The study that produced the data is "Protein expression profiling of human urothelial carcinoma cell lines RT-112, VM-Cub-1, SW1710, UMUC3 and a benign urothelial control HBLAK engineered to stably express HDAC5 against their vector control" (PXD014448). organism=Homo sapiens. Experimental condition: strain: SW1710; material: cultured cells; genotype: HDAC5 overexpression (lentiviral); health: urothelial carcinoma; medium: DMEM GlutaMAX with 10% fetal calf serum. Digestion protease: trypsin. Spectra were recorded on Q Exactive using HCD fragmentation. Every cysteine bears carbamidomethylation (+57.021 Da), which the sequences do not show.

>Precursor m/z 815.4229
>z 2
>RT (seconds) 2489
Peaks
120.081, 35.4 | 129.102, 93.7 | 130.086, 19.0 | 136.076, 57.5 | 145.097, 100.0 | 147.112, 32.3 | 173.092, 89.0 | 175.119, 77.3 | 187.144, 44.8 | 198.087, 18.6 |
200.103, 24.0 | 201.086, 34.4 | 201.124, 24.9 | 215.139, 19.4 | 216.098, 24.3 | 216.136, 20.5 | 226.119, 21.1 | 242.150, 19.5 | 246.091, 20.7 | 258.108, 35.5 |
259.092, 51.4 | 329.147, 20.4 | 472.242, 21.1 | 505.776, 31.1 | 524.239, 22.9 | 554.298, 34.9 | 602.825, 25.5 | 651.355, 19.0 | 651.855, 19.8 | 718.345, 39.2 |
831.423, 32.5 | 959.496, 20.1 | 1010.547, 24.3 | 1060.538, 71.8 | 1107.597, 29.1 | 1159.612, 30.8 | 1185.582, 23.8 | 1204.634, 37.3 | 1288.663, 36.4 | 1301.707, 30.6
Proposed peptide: [Acetyl]-ASQPPPPPKPWETR [0.90]
Mods: acetylation on the N-terminus
Theoretical neutral mass: 1628.8311 Da
Mass error: +0.1 ppm
Share of listed intensity explained: 33%
Cleavages seen: 6 of 13
Protein's organism: Homo sapiens
Residues whose order the peaks leave open: A1-S2, P7-T13
Fragment ions: 175.119 y1 | 1010.547 y8 | 505.776 y8^2 | 1107.597 y9 | 554.298 y9^2 | 1204.634 y10 | 602.825 y10^2 | 1301.707 y11 | 651.355 y11^2 | 201.086 b2 | 329.147 b3 | 173.092 a2 | 651.855 y11^2 isotope